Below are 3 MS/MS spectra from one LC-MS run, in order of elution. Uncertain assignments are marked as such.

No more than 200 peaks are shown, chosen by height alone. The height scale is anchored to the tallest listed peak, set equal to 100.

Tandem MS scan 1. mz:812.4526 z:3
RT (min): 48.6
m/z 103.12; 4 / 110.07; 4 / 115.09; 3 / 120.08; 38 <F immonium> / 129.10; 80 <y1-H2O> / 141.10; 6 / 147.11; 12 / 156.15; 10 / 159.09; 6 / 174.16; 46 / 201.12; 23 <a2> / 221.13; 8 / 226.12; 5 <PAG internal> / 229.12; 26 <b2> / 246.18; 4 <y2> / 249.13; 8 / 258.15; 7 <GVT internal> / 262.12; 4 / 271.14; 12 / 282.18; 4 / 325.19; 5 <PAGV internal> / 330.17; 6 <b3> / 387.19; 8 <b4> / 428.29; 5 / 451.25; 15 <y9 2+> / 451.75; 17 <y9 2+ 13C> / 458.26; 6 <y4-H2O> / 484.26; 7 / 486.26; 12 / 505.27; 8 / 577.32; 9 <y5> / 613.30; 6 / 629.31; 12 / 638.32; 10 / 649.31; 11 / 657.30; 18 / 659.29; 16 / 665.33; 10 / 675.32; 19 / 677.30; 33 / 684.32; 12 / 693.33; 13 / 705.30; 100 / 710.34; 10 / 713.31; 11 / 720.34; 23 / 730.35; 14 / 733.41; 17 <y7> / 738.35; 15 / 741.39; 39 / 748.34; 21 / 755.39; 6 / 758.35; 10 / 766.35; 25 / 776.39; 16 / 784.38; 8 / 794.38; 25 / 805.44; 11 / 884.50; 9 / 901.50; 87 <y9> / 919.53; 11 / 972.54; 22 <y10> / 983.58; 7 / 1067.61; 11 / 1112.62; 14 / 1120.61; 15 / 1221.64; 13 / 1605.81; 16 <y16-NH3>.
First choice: VETGIIKAGM[Oxidation]VVTFAPAGVTTEVK via the M+1 peak - good, 90%

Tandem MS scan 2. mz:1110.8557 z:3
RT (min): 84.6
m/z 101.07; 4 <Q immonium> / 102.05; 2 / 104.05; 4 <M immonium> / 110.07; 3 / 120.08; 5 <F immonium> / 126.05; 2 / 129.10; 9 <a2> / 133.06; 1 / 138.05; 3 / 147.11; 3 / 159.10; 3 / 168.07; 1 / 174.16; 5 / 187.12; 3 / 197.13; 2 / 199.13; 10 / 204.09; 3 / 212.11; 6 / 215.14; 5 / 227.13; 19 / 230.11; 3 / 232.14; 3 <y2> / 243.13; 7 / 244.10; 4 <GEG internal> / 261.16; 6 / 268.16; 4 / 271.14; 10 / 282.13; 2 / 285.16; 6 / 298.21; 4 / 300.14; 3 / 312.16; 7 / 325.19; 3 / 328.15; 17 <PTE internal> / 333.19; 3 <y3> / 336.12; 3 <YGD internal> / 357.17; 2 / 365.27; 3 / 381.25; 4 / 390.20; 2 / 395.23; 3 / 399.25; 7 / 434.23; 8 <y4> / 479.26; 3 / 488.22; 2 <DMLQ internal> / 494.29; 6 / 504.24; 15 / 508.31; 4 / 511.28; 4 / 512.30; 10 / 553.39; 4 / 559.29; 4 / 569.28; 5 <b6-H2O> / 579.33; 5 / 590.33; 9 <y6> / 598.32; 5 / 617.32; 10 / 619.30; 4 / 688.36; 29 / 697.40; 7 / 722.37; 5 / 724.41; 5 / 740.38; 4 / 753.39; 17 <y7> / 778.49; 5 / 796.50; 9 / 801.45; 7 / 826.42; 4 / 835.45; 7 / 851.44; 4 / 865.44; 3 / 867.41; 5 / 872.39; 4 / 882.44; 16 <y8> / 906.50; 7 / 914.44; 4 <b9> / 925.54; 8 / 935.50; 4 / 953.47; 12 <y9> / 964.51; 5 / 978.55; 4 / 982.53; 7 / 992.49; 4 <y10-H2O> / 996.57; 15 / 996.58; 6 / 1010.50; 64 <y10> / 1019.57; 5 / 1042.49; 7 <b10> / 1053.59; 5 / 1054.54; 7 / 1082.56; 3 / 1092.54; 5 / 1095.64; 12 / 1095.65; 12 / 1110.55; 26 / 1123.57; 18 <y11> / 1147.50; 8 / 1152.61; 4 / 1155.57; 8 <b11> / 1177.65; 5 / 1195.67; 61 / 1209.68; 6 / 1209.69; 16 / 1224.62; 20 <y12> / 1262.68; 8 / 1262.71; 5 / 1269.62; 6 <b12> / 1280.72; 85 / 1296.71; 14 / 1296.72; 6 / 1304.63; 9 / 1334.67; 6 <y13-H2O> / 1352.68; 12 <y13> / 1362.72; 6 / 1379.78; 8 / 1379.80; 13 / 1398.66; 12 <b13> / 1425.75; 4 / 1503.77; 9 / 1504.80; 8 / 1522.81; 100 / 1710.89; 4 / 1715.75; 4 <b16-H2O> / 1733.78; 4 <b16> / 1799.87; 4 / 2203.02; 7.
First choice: VGEGPFPTEQLNEYGDMLQTIGAEYGVTTGR via the M+1 peak - firm, 98%

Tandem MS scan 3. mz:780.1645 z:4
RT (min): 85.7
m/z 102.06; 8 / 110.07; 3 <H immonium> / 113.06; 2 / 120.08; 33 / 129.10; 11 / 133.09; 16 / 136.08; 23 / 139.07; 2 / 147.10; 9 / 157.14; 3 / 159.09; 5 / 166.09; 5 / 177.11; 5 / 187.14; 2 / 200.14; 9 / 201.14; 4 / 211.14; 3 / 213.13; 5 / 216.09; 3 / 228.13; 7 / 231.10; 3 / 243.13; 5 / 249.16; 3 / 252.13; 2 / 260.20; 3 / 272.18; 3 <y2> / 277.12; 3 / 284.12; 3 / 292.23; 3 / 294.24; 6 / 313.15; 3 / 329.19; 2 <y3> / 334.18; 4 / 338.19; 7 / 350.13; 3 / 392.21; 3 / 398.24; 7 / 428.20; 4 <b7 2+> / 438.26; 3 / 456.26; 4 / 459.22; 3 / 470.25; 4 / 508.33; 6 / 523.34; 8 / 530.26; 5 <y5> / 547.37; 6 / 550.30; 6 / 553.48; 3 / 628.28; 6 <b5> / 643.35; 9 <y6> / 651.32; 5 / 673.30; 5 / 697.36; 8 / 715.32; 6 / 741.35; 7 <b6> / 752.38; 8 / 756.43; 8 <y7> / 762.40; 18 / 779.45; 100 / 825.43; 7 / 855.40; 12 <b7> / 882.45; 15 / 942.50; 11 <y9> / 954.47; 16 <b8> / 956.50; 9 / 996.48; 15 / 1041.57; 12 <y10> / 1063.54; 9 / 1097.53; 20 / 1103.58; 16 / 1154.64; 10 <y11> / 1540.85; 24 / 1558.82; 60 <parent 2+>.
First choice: HTM[Oxidation]EIINVLTDQNPLQVIVDAIINSGPR via the M+1 peak - fair, 65%; HTM[Oxidation]EIINVLTDQN[Deamidated]PLQVIVDAIINSGPR - speculative, 15%
Deamidation and a 13C precursor both add about 1 Da.

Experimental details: The sample was digested using trypsin.